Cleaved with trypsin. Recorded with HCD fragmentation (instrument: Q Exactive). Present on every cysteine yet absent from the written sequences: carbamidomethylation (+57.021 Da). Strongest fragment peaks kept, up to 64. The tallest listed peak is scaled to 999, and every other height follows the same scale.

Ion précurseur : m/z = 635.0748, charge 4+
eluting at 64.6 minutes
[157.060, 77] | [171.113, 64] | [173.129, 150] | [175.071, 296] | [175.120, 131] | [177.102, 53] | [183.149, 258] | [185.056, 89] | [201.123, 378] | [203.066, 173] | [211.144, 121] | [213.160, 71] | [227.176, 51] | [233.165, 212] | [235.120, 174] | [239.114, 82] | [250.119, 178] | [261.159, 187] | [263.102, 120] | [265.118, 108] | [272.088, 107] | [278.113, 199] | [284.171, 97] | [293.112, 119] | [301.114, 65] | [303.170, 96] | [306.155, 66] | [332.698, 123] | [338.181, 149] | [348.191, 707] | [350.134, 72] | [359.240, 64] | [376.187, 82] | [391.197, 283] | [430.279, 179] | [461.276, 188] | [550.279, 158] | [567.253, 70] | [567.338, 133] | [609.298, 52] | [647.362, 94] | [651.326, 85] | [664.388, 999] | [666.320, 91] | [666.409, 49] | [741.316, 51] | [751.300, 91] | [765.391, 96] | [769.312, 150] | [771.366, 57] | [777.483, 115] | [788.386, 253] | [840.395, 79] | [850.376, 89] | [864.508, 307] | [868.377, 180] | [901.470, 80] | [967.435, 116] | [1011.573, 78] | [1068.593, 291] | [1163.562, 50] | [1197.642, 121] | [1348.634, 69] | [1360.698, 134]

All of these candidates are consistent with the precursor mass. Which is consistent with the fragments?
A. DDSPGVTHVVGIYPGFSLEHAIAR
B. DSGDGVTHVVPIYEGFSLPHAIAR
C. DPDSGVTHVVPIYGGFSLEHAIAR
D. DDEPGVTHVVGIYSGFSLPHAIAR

Option B. Matching the b and y ions to the spectrum gives 8 for A, 18 for B, 6 for C and 12 for D.

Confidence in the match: 99%
Peak labels: {"175.120": "y1", "359.240": "y3", "430.279": "y4", "567.338": "y5", "284.171": "y5 2+", "664.388": "y6", "332.698": "y6 2+", "777.483": "y7", "864.508": "y8", "1011.573": "y9", "1068.593": "y10", "1197.642": "y11", "1360.698": "y12", "203.066": "b2", "769.312": "b8", "868.377": "b9", "967.435": "b10", "788.386": "b23 3+", "647.362": "y6-NH3", "185.056": "b2-H2O", "751.300": "b8-H2O", "850.376": "b9-H2O", "175.071": "a2", "741.316": "a8", "173.129": "internal VT-CO", "183.149": "internal PI-CO", "201.123": "internal VT", "211.144": "internal PI", "235.120": "internal PH", "239.114": "internal TH", "265.118": "internal YE-CO", "293.112": "internal YE", "306.155": "internal PHA", "338.181": "internal VTH", "348.191": "internal FSL", "350.134": "internal YEG"}